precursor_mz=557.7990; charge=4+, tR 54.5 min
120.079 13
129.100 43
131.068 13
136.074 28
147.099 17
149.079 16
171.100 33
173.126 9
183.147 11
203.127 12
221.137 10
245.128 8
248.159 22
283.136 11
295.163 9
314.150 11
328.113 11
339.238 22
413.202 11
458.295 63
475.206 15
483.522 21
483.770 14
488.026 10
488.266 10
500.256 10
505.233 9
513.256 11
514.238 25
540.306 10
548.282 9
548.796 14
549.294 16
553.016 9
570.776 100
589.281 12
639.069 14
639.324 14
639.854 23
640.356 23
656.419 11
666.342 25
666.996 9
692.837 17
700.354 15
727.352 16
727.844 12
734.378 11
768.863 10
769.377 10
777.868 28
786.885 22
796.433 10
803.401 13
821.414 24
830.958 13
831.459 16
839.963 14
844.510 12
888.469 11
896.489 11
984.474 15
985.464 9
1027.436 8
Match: GRTC[+57.0215]PKPDDLPFSTVVPLKT [90%]
Mass error: -0.1 ppm; Share of listed intensity explained: 41%; Bond coverage: 9 of 19; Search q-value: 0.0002; Source protein: Beta-2-glycoprotein 1 (APOH, P02749); Position in protein: 20-39; Measured neutral mass: 2227.167 Da
Fragment annotation:
120.079 13 imm(F)
129.100 43 n/a
131.068 13 n/a
136.074 28 n/a
147.099 17 n/a
149.079 16 n/a
171.100 33 n/a
173.126 9 n/a
183.147 11 n/a
203.127 12 n/a
221.137 10 y(4)-NH3++
245.128 8 n/a
248.159 22 y(2)
283.136 11 n/a
295.163 9 n/a
314.150 11 n/a
328.113 11 internal PDD
339.238 22 internal PLK
413.202 11 b(11)+++
458.295 63 y(4)
475.206 15 b(4)
483.522 21 n/a
483.770 14 n/a
488.026 10 n/a
488.266 10 n/a
500.256 10 n/a
505.233 9 b(9)-H2O++
513.256 11 n/a
514.238 25 b(9)++
540.306 10 n/a
548.282 9 n/a
548.796 14 n/a
549.294 16 n/a
553.016 9 n/a
570.776 100 b(10)++
589.281 12 n/a
639.069 14 n/a
639.324 14 n/a
639.854 23 n/a
640.356 23 n/a
656.419 11 n/a
666.342 25 internal PKPDDL
666.996 9 n/a
692.837 17 b(12)++
700.354 15 b(6)
727.352 16 b(13)-H2O++
727.844 12 b(13)-NH3++
734.378 11 n/a
768.863 10 n/a
769.377 10 n/a
777.868 28 b(14)-H2O++
786.885 22 b(14)++
796.433 10 n/a
803.401 13 n/a
821.414 24 n/a
830.958 13 n/a
831.459 16 n/a
839.963 14 n/a
844.510 12 y(8)
888.469 11 n/a
896.489 11 n/a
984.474 15 n/a
985.464 9 n/a
1027.436 8 n/a

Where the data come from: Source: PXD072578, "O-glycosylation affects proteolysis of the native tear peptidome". The sample was sourced from Homo sapiens. Endogenous (native) tear fluid peptides were profiled to characterise circulating O-glycopeptides and how O-glycan proximity affects proteolytic cleavage. Tear fluid from two individual donors and one pooled sample was analysed label-free without enzymatic digestion. Experimental condition: material: tear fluid; extract: endogenous peptides (10 kDa filtrate). Was there a digestion step? No, the peptides were measured without protease treatment. Spectra were recorded on Orbitrap Eclipse using HCD fragmentation.